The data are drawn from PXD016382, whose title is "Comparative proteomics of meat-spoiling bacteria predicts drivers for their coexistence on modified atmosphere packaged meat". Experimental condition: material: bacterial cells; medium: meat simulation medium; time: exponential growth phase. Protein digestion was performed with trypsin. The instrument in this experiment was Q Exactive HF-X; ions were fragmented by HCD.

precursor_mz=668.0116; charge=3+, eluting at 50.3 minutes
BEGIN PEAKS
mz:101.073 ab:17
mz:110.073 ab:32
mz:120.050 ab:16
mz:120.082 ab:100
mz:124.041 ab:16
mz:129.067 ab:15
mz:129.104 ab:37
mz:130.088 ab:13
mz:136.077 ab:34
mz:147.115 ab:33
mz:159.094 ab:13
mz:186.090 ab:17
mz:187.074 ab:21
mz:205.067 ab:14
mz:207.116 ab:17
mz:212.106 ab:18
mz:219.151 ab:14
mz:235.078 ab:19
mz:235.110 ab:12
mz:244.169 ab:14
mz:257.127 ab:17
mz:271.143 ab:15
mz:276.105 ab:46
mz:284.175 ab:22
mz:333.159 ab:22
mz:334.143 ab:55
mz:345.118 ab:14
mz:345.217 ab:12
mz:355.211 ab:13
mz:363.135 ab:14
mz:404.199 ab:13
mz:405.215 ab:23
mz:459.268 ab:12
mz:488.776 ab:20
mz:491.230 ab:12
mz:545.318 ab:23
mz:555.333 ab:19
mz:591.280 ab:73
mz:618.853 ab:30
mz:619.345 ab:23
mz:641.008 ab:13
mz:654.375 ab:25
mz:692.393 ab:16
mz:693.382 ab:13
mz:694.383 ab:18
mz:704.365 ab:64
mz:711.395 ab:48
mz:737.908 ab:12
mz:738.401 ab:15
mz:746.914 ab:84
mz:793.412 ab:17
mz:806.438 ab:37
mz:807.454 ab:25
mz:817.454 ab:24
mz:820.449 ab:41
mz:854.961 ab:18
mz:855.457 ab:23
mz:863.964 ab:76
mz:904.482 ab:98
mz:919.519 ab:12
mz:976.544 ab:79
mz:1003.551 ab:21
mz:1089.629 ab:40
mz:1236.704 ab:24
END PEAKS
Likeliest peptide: AGM(ox)SFANAFLGINHSLAHK
Confidence: 0.99
Formula: C89H136N26O25S | Calculated mass: 2000.9891 Da | Intensity explained: 63% | Bond coverage: 16 of 18 | Organism: Leuconostoc gelidum | Termini: one end was not made by the enzyme | Stretches of unproven order: A1-G2, S15-L16
Labelled peaks:
120.082,F immonium
746.914,y14++
976.544,y9+
863.964,y16++
711.395,y13++
276.105,b3+
820.449,y15++
1089.629,y10+
806.438,y7+
129.104,y1-H2O+
147.115,y1+
110.073,H immonium
618.853,y11++
654.375,y12++
1236.704,y11+
545.318,y10++
855.457,y16-NH3++
284.175,y2+
333.159,int. FAN
488.776,y9++
555.333,y5+
235.078,int. M(ox)S
854.961,y16-H2O++
212.106,b3-CH4SO+
101.073,a2+
257.127,int. ANA
186.090,int. AN
207.116,int. SF-CO
692.393,y6+
738.401,y14-NH3++
129.067,b2+
205.067,int. GM(ox)
363.135,b4+
355.211,y3+
130.088,y1-NH3+
404.199,int. FANA
235.110,int. SF
919.519,y8+
737.908,y14-H2O++